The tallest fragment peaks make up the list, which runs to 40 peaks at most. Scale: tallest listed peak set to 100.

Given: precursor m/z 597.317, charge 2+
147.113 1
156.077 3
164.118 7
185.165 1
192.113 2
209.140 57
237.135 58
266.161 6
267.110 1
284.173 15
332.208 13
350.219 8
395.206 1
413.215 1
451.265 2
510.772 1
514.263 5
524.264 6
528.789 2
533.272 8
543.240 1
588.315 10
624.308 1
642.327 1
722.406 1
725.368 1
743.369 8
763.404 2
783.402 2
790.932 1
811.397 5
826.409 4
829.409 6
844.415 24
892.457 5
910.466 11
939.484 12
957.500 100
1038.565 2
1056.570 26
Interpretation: HVITTQTEHK (secure, 99%)
Modified residues: none
Chemical formula: C51H84N16O17
Calculated mass: 1192.6200 Da
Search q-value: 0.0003
Observed mass: 1192.619 Da
Peak labels:
147.113 1 y1
156.077 3 n/a
164.118 7 n/a
185.165 1 n/a
192.113 2 n/a
209.140 57 a2
237.135 58 b2
266.161 6 y2-H2O
267.110 1 internal-EH
284.173 15 y2
332.208 13 b3-H2O
350.219 8 b3
395.206 1 y3-H2O
413.215 1 y3
451.265 2 b4
510.772 1 n/a
514.263 5 y4
524.264 6 b9++
528.789 2 y9++
533.272 8 n/a
543.240 1 n/a
588.315 10 precursor-H2O++
624.308 1 y5-H2O
642.327 1 y5
722.406 1 n/a
725.368 1 n/a
743.369 8 y6
763.404 2 b7-H2O
783.402 2 n/a
790.932 1 n/a
811.397 5 n/a
826.409 4 y7-H2O
829.409 6 n/a
844.415 24 y7
892.457 5 b8-H2O
910.466 11 b8
939.484 12 y8-H2O
957.500 100 y8
1038.565 2 y9-H2O
1056.570 26 y9

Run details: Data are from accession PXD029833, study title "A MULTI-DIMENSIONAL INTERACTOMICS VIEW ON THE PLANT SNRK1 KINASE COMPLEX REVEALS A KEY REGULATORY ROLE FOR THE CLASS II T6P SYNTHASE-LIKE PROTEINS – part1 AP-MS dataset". Source organism: Arabidopsis thaliana. The peptides result from digestion with trypsin.